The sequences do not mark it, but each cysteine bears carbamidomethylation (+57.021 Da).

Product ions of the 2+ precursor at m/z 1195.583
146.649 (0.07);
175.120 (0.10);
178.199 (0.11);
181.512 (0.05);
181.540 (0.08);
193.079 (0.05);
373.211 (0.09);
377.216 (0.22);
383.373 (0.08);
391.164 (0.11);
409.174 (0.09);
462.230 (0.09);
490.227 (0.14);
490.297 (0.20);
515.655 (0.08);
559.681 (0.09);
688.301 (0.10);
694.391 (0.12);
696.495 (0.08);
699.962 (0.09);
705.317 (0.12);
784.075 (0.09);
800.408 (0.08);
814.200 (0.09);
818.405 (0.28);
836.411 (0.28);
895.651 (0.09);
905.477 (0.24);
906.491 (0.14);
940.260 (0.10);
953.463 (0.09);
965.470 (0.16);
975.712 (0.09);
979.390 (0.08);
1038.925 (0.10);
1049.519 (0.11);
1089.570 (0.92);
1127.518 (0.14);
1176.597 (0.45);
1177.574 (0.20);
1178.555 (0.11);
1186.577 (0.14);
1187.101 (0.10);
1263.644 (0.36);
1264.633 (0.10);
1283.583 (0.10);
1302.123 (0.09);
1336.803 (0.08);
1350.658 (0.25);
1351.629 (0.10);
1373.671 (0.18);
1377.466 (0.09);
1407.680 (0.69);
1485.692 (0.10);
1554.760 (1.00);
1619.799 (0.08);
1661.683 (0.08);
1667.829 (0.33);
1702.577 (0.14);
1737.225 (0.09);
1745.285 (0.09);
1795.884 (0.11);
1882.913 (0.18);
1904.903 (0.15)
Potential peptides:
- SYGTVSQIFGSSSPSPNGFITTR (near certain)
Elemental formula: C105H160N28O36
Theoretical neutral mass: 2389.1550 Da
Share of listed intensity explained: 64%
Stretches of unproven order: S1-T4, P14-S15, P16-N17, G18-F19
Ions assigned:
146.649 (0.07) (unknown);
175.120 (0.10) (y1);
178.199 (0.11) (unknown);
181.512 (0.05) (unknown);
181.540 (0.08) (unknown);
193.079 (0.05) (unknown);
373.211 (0.09) (unknown);
377.216 (0.22) (y3);
383.373 (0.08) (unknown);
391.164 (0.11) (b4-H2O);
409.174 (0.09) (b4);
462.230 (0.09) (unknown);
490.227 (0.14) (b5-H2O);
490.297 (0.20) (y4);
515.655 (0.08) (unknown);
559.681 (0.09) (unknown);
688.301 (0.10) (unknown);
694.391 (0.12) (y6);
696.495 (0.08) (unknown);
699.962 (0.09) (unknown);
705.317 (0.12) (b7-H2O);
784.075 (0.09) (unknown);
800.408 (0.08) (unknown);
814.200 (0.09) (unknown);
818.405 (0.28) (b8-H2O);
836.411 (0.28) (b8);
895.651 (0.09) (unknown);
905.477 (0.24) (y8);
906.491 (0.14) (unknown);
940.260 (0.10) (unknown);
953.463 (0.09) (unknown);
965.470 (0.16) (b9-H2O);
975.712 (0.09) (unknown);
979.390 (0.08) (unknown);
1038.925 (0.10) (unknown);
1049.519 (0.11) (unknown);
1089.570 (0.92) (y10);
1127.518 (0.14) (b11);
1176.597 (0.45) (y11);
1177.574 (0.20) (unknown);
1178.555 (0.11) (unknown);
1186.577 (0.14) (prec-H2O++);
1187.101 (0.10) (unknown);
1263.644 (0.36) (y12);
1264.633 (0.10) (unknown);
1283.583 (0.10) (b13-H2O);
1302.123 (0.09) (unknown);
1336.803 (0.08) (unknown);
1350.658 (0.25) (y13);
1351.629 (0.10) (unknown);
1373.671 (0.18) (unknown);
1377.466 (0.09) (unknown);
1407.680 (0.69) (y14);
1485.692 (0.10) (b15);
1554.760 (1.00) (y15);
1619.799 (0.08) (unknown);
1661.683 (0.08) (unknown);
1667.829 (0.33) (y16);
1702.577 (0.14) (unknown);
1737.225 (0.09) (unknown);
1745.285 (0.09) (unknown);
1795.884 (0.11) (y17);
1882.913 (0.18) (y18);
1904.903 (0.15) (unknown)

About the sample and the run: Experimental condition: run type: standard. Fragmentation by HCD. Origin: chemical peptide synthesis.